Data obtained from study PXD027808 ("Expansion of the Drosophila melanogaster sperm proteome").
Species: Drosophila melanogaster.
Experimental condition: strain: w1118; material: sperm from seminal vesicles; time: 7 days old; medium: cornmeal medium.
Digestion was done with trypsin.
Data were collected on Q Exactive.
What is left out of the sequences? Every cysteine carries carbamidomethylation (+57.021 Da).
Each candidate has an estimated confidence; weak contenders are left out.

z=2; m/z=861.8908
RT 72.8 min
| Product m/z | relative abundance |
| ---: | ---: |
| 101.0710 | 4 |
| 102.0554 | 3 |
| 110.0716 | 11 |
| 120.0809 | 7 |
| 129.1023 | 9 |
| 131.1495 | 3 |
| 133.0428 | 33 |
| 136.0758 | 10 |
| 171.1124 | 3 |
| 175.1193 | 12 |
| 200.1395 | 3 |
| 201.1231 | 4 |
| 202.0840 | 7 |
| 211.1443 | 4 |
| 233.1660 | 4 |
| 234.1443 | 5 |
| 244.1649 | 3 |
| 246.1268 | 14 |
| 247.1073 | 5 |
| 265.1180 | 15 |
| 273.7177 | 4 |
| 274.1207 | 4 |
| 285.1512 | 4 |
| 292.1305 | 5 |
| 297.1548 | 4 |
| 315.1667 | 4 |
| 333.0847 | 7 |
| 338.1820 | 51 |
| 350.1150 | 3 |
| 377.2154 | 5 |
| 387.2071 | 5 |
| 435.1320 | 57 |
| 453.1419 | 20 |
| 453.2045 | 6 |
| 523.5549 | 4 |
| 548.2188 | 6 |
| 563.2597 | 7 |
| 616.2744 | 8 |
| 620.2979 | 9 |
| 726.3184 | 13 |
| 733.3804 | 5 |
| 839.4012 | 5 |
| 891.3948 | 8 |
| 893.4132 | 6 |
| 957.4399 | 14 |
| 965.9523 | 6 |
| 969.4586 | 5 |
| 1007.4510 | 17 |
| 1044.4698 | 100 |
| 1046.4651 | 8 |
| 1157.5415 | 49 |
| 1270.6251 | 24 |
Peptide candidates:
#1 EYCLLSNNIYDYR | very strong
Formula: C76H111N19O25S
Error: -2.8 ppm
Share of listed intensity explained: 70%
Cleavages seen: 8 of 12
Residues the ladder does not order: E1-C3, N7-I9
Peak annotations:
m/z 175.1193: y1
m/z 338.1820: y2
m/z 453.2045: y3
m/z 616.2744: y4
m/z 957.4399: y7
m/z 1044.4698: y8
m/z 1157.5415: y9
m/z 1270.6251: y10
m/z 453.1419: b3
m/z 435.1320: b3-H2O
m/z 548.2188: b4-H2O
m/z 102.0554: a1
m/z 265.1180: a2
m/z 201.1231: int. LS
m/z 246.1268: int. CL-CO
m/z 274.1207: int. CL
m/z 297.1548: int. LSN-H2O
m/z 315.1667: int. LSN
m/z 387.2071: int. CLL
m/z 133.0428: Imm-C(cam)
m/z 136.0758: Imm-Y